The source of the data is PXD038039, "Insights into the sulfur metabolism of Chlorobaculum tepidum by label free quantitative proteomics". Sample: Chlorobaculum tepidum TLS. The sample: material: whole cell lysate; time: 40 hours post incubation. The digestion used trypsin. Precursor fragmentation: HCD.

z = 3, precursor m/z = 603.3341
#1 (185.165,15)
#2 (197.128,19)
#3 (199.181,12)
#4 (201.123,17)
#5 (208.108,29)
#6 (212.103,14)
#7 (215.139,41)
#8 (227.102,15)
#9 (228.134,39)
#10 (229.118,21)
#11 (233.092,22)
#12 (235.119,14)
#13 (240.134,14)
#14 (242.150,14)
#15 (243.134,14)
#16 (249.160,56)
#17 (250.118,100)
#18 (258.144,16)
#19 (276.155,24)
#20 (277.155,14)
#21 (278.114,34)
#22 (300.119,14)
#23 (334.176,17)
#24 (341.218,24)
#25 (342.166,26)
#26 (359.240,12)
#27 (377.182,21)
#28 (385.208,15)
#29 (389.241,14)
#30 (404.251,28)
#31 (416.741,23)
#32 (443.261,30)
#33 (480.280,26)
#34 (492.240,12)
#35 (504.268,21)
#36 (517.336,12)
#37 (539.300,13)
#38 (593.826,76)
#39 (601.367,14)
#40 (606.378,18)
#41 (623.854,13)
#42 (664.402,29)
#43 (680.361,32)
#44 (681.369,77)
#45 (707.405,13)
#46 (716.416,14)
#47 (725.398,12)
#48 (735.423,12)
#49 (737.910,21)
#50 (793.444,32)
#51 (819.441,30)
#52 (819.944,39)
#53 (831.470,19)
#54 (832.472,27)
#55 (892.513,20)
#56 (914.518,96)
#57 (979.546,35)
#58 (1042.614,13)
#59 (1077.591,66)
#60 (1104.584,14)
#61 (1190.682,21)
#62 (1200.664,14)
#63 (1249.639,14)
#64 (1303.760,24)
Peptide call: NYVQLLGQDIFIKEK (0.99)
Modifications: none | Theoretical neutral mass: 1806.9880 Da | Precursor mass error: -4.2 ppm | Cleavages seen: 10 of 14 | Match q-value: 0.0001 | Protein match: CRISPR-associated protein, TM1801 family (CT1132, Q8KDC2) | Protein's organism: Chlorobaculum tepidum | Precursor neutral mass: 1806.980 Da | Residues the ladder does not order: N1-Y2, G7-Q8, D9-I10, E14-K15
Peak labels: {"a2": 250.118, "y9": 1077.591, "b2": 278.114, "y5": 664.402, "y3": 404.251, "int(VQL)": 341.218, "y11": 1303.760, "y2": 276.155, "b3": 377.182, "y10": 1190.682, "y7": 892.513, "y2-H2O": 258.144, "y12(2+)": 716.416, "y12-H2O(2+)": 707.405, "y9(2+)": 539.300, "y4": 517.336}
Likely also present: GIYLDGFKPTVIDLEK, 3+, precursor 603.33. Ions: b3 334.176, y3 389.241, y4 504.268, y8 914.518, y9 1042.614